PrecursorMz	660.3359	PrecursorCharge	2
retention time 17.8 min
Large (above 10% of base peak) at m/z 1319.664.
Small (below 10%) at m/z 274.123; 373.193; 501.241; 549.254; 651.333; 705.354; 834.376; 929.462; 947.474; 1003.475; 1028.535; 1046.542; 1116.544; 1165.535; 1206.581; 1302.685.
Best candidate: IC[Carbamidomethyl]VIERSEEGK
Probability: 0.65
Alternatives: IC[Carbamidomethyl]VIERTEDGK [0.25]
Precursor neutral mass: 1318.657 Da
Annotated peaks, assuming the first:
  274.12 b2
  373.19 b3
  549.25 y5
  651.33 precursor-H2O++
  705.35 y6
  929.46 y8-H2O
  947.47 y8
  1028.54 y9-H2O
  1046.54 y9
  1116.54 b9
  1206.58 y10
  1319.66 precursor

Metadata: The biological source of the sample is Flavobacterium johnsoniae. Protease used: trypsin. The mass spectrometer used for acquisition was timsTOF Pro.